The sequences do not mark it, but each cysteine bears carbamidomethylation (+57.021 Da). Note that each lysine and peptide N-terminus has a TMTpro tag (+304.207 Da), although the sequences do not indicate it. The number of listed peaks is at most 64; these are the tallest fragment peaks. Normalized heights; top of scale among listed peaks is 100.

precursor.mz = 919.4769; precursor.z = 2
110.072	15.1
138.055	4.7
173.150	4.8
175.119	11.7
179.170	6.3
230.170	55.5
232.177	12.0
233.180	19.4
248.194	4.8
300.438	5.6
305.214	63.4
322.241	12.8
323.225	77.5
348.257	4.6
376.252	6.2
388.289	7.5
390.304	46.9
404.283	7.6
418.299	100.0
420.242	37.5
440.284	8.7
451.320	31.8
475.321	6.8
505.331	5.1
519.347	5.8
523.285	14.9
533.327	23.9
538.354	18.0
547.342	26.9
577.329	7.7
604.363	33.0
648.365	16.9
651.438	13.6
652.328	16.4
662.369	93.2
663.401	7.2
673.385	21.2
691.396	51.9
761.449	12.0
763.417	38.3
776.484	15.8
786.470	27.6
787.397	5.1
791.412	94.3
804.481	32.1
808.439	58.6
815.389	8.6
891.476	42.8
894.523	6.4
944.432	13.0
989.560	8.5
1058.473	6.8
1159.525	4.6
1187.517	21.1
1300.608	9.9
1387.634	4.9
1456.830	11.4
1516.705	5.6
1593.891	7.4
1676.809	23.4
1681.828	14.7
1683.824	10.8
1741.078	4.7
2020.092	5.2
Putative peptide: W(+31.99)EYENELSK
Match confidence: uncertain
Alternative assignments: n/a
Interpreted peaks:
110.072	15.1 [n/a]
138.055	4.7 [n/a]
173.150	4.8 [n/a]
175.119	11.7 [n/a]
179.170	6.3 [n/a]
230.170	55.5 [n/a]
232.177	12.0 [n/a]
233.180	19.4 [n/a]
248.194	4.8 [n/a]
300.438	5.6 [n/a]
305.214	63.4 [cleaved tag]
322.241	12.8 [n/a]
323.225	77.5 [n/a]
348.257	4.6 [n/a]
376.252	6.2 [n/a]
388.289	7.5 [n/a]
390.304	46.9 [n/a]
404.283	7.6 [n/a]
418.299	100.0 [n/a]
420.242	37.5 [n/a]
440.284	8.7 [n/a]
451.320	31.8 [y1]
475.321	6.8 [n/a]
505.331	5.1 [n/a]
519.347	5.8 [n/a]
523.285	14.9 [b1]
533.327	23.9 [n/a]
538.354	18.0 [y2]
547.342	26.9 [n/a]
577.329	7.7 [n/a]
604.363	33.0 [n/a]
648.365	16.9 [n/a]
651.438	13.6 [y3]
652.328	16.4 [b2]
662.369	93.2 [n/a]
663.401	7.2 [n/a]
673.385	21.2 [n/a]
691.396	51.9 [n/a]
761.449	12.0 [n/a]
763.417	38.3 [n/a]
776.484	15.8 [n/a]
786.470	27.6 [n/a]
787.397	5.1 [a3]
791.412	94.3 [n/a]
804.481	32.1 [n/a]
808.439	58.6 [n/a]
815.389	8.6 [b3]
891.476	42.8 [n/a]
894.523	6.4 [y5]
944.432	13.0 [b4]
989.560	8.5 [n/a]
1058.473	6.8 [b5]
1159.525	4.6 [a6]
1187.517	21.1 [b6]
1300.608	9.9 [b7]
1387.634	4.9 [b8]
1456.830	11.4 [n/a]
1516.705	5.6 [n/a]
1593.891	7.4 [n/a]
1676.809	23.4 [n/a]
1681.828	14.7 [n/a]
1683.824	10.8 [n/a]
1741.078	4.7 [n/a]
2020.092	5.2 [n/a]

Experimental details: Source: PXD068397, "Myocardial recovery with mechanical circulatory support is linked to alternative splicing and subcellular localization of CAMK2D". In terms of species, the sample is from Homo sapiens. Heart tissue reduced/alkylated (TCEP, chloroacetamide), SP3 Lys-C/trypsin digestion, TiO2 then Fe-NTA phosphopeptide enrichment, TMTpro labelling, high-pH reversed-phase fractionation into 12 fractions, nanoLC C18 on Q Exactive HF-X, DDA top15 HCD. For digestion, trypsin was used. Run on Q Exactive HF-X. Where isotope peaks gave a fragment's charge, it was converted to its singly charged m/z.